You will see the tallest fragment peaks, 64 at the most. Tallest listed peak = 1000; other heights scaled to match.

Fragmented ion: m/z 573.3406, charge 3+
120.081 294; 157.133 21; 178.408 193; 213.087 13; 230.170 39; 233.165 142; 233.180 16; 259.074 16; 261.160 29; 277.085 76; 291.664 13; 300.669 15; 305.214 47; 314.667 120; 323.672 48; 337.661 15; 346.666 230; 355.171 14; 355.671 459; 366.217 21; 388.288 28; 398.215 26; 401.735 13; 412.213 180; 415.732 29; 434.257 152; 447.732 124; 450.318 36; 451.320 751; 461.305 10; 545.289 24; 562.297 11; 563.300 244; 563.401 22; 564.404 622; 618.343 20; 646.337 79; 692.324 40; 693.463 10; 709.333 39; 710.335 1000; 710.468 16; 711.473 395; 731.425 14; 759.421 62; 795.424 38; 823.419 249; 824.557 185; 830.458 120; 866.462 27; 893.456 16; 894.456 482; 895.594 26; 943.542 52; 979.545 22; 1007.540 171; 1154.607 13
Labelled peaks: 120.081 = imm F, 233.165 = int(LF-CO), 259.074 = int(EM[+15.9949]-H2O), 261.160 = int(LF), 277.085 = int(EM[+15.9949]), 305.214 = intact tag, 434.257 = b1, 451.320 = y1, 545.289 = b2-H2O, 563.300 = b2, 564.404 = y2, 646.337 = b3-CH4SO, 692.324 = b3-H2O, 693.463 = y3-H2O, 710.335 = b3, 711.473 = y3, 759.421 = b4-CH4SO, 795.424 = a4, 823.419 = b4, 824.557 = y4, 830.458 = b5-CH4SO, 866.462 = a5, 894.456 = b5, 895.594 = y5, 943.542 = b6-CH4SO, 979.545 = a6, 1007.540 = b6, 1154.607 = b7
Sequences that fit: {"[+304.2071]-EEM[+15.9949]LALFLK[+304.2071]": 0.99}
Mods: a TMTpro tag on the N-terminus, oxidation on M3 and a TMTpro tag on K9 | Matched intensity: 75% | Protein's organism: Homo sapiens | Measured neutral mass: 1717.000 Da

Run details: Sampled organism(s): Homo sapiens. The enzyme used for digestion was trypsin. MS instrument: Orbitrap Fusion Lumos | fragmentation: HCD.